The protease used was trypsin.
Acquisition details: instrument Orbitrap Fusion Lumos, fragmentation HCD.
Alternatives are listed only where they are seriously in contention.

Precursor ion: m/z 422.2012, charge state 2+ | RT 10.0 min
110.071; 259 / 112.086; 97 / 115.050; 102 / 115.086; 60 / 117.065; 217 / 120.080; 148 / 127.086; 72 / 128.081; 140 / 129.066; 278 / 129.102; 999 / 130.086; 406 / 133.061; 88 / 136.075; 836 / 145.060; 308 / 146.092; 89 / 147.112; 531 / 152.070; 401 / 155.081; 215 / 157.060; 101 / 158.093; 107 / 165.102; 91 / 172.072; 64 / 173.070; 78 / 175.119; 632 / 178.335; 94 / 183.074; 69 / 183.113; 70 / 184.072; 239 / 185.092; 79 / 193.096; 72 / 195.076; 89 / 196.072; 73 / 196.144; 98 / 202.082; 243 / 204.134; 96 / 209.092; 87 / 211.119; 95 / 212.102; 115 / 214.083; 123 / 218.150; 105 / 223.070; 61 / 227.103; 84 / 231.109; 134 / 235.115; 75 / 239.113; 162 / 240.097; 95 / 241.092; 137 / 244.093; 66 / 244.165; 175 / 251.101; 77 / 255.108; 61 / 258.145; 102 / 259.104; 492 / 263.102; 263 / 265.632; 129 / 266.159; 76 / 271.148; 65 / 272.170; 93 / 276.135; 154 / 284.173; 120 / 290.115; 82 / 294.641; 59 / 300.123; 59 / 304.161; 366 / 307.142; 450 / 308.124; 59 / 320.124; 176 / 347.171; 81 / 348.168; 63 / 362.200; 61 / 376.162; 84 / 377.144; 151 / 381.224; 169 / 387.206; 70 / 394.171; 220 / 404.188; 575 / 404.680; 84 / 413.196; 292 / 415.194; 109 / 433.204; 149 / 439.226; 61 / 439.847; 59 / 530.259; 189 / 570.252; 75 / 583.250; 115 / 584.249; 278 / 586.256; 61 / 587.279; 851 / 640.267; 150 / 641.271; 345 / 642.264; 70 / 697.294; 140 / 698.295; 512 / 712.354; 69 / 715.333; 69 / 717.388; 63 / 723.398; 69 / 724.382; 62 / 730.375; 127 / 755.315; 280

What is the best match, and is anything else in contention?
QQGPEER
P(correct): 99%
Competing matches: n/a

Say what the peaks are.
112.086 (immonium R-NH3) | 158.093 (y1-NH3) | 175.119 (y1) | 239.113 (b2-H2O) | 240.097 (b2-NH3) | 265.632 (y4²⁺) | 304.161 (y2) | 394.171 (b4-NH3) | 413.196 (prec-H2O²⁺) | 415.194 (y3-H2O) | 433.204 (y3) | 530.259 (y4) | 570.252 (y5-NH3) | 587.279 (y5) | 715.333 (y6)

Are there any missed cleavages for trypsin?
No missed sites.